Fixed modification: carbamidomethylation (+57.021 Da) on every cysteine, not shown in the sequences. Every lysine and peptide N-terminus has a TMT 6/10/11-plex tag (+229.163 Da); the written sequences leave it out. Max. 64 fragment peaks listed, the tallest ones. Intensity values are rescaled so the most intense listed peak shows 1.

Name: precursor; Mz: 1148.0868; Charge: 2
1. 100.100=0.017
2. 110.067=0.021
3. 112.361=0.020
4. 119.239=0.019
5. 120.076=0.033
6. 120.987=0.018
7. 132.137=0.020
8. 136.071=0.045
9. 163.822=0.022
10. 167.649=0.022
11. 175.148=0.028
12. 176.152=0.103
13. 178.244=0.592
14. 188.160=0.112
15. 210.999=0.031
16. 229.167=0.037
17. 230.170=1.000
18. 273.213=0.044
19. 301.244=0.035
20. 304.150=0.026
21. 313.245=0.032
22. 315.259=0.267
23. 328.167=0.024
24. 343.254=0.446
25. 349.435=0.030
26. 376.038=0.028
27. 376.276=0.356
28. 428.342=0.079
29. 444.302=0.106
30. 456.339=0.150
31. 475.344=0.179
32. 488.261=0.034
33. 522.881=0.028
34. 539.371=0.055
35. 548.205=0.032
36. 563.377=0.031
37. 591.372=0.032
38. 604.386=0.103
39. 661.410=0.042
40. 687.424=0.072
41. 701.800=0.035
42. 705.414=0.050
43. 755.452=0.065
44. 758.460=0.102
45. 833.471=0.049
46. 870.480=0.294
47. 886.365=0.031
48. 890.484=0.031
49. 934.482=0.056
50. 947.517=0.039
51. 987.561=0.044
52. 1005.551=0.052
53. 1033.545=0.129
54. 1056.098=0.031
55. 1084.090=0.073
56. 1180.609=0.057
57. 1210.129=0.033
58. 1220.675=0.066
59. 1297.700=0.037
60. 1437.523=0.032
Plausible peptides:
  LLM(ox)SEDYFTQAM(ox)EVK 90%
Theoretical neutral mass: 2294.1580 Da
Bond coverage: 6 of 14
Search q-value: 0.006
From protein: Leucine-rich PPR motif-containing protein, mitochondrial (LRPPRC, P42704)
Location: 1076-1090
Taxon: Homo sapiens
Measured neutral mass: 2294.159 Da
Residues the ladder does not order: M3-D6, Y7-M12
Peak annotations:
230.17	cleaved tag
315.26	a1+
343.25	b1+
376.28	y1+
428.34	a2+
456.34	b2+
475.34	y2+
604.39	y3+
687.42	y4-CH4SO+
755.45	b5-CH4SO+
758.46	y5-CH4SO+
870.48	b6-CH4SO+
934.48	b6+
987.56	y7-CH4SO+
1033.55	b7-CH4SO+
1180.61	b8-CH4SO+
1297.70	y9-CH4SO+

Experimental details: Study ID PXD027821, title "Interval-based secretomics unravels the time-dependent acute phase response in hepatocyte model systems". The biological material was derived from Homo sapiens. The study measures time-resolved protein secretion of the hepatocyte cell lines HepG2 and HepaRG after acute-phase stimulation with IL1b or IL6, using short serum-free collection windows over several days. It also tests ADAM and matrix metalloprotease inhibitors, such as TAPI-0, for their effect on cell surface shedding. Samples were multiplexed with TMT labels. Secretomes dried, processed by SP3, digested with trypsin/LysC, TMT-labelled, pooled, high-pH reversed-phase fractionated into 8 fractions; nanoLC C18 50 cm, DDA on Q Exactive Plus or Orbitrap Fusion Lumos. Sample details: material: secretome (cell culture supernatant). The proteins underwent trypsin digestion.